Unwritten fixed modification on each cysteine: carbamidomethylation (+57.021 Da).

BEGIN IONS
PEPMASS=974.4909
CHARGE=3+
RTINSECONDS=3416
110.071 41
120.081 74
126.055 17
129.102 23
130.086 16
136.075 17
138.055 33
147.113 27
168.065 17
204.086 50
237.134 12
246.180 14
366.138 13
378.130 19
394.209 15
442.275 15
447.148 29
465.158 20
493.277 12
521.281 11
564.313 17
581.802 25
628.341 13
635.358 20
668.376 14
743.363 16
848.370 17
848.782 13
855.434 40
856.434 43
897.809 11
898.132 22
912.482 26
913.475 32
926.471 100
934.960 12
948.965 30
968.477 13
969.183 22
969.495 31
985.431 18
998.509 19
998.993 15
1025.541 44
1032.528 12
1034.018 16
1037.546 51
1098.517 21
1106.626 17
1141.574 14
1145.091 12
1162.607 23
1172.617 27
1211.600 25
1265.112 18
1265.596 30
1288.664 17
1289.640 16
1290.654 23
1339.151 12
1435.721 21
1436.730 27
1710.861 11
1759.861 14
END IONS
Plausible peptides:
1) DDFSLGNVHLIGYSLGAHVAGYAGNFVK, 99%
Modified residues: none
Calculated mass: 2920.4508 Da
Share of listed intensity explained: 64%
Taxon: Homo sapiens
Residues whose order the peaks leave open: G6-V8, G12-L15, G16-A17, G21-Y22, G24-N25
Peaks accounted for: {"147.113": "y1 +K", "246.180": "y2 +V", "564.313": "y5 +GNF", "635.358": "y6 +A", "855.434": "y8 +GY", "926.471": "y9 +A", "1025.541": "y10 +V", "1162.607": "y11 +H", "581.802": "y11^2", "1290.654": "y13 +GA", "1710.861": "y17", "912.482": "y18^2 +I", "1037.546": "y20^2 +HL", "1172.617": "y23^2 +GNV", "848.782": "y25^3 +SL", "897.809": "y26^3 +F", "378.130": "b3 +DDF", "465.158": "b4 +S", "848.370": "b8", "985.431": "b9 +H", "1098.517": "b10 +L", "1211.600": "b11 +I", "1759.861": "b17", "948.965": "b18^2 +H", "998.509": "b19^2 +V", "1034.018": "b20^2 +A", "1265.112": "b25^2", "129.102": "y1-H2O", "130.086": "y1-NH3", "447.148": "b4-H2O", "968.477": "parent-H2O^3", "237.134": "int(VH)", "110.071": "H immonium", "120.081": "F immonium", "136.075": "Y immonium", "856.434": "y8 iso1"}

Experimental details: Species of origin: Homo sapiens. Digest: trypsin. Fragmentation technique: HCD.